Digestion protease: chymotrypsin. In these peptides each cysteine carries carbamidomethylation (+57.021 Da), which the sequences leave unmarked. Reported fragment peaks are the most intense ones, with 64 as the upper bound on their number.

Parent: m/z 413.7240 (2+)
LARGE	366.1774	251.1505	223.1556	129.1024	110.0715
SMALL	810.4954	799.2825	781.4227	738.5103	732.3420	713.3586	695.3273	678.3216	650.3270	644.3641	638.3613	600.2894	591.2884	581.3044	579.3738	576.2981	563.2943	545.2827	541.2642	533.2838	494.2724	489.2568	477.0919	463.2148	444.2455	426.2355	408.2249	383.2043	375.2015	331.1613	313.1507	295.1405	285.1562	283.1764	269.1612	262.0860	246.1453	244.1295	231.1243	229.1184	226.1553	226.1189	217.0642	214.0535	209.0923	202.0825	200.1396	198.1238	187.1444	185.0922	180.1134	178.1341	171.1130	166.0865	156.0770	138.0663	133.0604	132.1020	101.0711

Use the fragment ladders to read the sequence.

Charge 2+ and m/z 413.7240 put the neutral mass of the precursor at 825.433 Da.

For the y series, read from the C-terminus and start from water plus a proton (19.018):
y1 132.1020: +113.0842 = L/I
y2 246.1453: +114.0433 = N
y? 576.2981: +330.1528 = residues left unassigned
From the final y ion to the full peptide (MH+): 250.14 = perhaps H + L/I (order unknown)

Stepping through the b ions from the N-terminus, beginning from a proton (1.007):
b2 251.1505: +250.1432 = perhaps H + L/I (order unknown)
b3 366.1774: +115.0269 = D
b4 494.2724: +128.0950 = K
b5 581.3044: +87.0320 = S
Remainder from the last b ion to MH+ minus water: 227.13 = perhaps A + R, or L/I + N, or Q + V (order unknown)

Combined: [250.1432]DKSNL. These steps give only the mass of each gap. L = Leu or Ile.

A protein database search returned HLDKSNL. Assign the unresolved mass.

HL weighs 250.143, for the gap of 250.1432.
Total: 825.434 Da calculated, 825.433 Da from the precursor.

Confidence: secure
Identified fragments: [(110.0715, "immonium H"), (132.1020, "y1"), (202.0825, "int SN"), (223.1556, "a2"), (229.1184, "y2-NH3"), (244.1295, "int DK"), (246.1453, "y2"), (251.1505, "b2"), (313.1507, "int DKS-H2O"), (331.1613, "int DKS"), (366.1774, "b3"), (444.2455, "y4-NH3"), (494.2724, "b4"), (563.2943, "b5-H2O"), (576.2981, "y5"), (581.3044, "b5"), (678.3216, "b6-NH3")]